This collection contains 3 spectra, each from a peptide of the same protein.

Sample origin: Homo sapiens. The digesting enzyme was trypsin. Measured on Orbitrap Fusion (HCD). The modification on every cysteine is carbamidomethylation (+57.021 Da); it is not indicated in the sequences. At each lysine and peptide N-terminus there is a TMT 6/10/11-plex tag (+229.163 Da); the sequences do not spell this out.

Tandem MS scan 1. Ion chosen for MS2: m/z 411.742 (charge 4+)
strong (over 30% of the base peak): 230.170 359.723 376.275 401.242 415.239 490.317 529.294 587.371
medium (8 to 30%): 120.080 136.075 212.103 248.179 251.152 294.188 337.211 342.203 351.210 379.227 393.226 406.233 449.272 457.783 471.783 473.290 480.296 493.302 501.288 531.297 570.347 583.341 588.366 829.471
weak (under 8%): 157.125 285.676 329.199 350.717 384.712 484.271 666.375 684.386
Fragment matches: 376.28 -> y1; 490.32 -> y2; 587.37 -> y3; 294.19 -> y3++; 251.15 -> b2++; 351.21 -> b4++; 829.47 -> b5; 415.24 -> b5++; 471.78 -> b6++; 529.29 -> b7++; 473.29 -> y2-NH3; 570.35 -> y3-NH3; 285.68 -> y3-NH3++; 484.27 -> b2-NH3; 583.34 -> b3-NH3; 684.39 -> b4-NH3; 342.20 -> b4-H2O++; 406.23 -> b5-H2O++; 212.10 -> int. PN; 230.17 -> cleaved tag
Ranked matches:
* RDVTQLDPNK [confident]

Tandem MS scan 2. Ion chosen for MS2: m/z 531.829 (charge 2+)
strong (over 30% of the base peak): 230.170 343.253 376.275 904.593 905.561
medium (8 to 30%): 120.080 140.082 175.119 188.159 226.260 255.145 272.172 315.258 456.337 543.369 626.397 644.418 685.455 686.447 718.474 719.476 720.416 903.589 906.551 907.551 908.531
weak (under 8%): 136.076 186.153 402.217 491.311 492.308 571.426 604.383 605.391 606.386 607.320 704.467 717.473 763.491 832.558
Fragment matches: 175.12 -> y1; 272.17 -> y2; 607.32 -> y5; 343.25 -> b1; 456.34 -> b2; 543.37 -> b3; 644.42 -> b4; 255.15 -> y2-NH3; 402.22 -> y3-NH3; 315.26 -> a1; 120.08 -> immonium F; 230.17 -> cleaved tag
Ranked matches:
* LLSTFPR [confident]

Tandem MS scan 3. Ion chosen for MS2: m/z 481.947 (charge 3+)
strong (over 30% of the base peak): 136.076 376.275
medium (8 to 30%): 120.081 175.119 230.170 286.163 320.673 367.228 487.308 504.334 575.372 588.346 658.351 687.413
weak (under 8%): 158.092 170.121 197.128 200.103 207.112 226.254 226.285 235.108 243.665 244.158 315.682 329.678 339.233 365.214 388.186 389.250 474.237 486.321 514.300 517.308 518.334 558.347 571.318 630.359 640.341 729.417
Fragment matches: 175.12 -> y1; 389.25 -> y3; 517.31 -> y4; 588.35 -> y5; 687.41 -> y6; 367.23 -> b1; 514.30 -> b2; 571.32 -> b3; 286.16 -> b3++; 658.35 -> b4; 329.68 -> b4++; 158.09 -> y1-NH3; 640.34 -> b4-H2O; 320.67 -> b4-H2O++; 339.23 -> a1; 630.36 -> a4; 120.08 -> immonium F; 230.17 -> cleaved tag
Ranked matches:
* HFGSVVAQTIR [confident]

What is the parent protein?
FAS-associated factor 1 (FAF1, Q9UNN5).

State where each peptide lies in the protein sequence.
HFGSVVAQTIR (431-441), LLSTFPR (615-621), RDVTQLDPNK (622-631).

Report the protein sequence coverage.
4% (28 of 650 residues).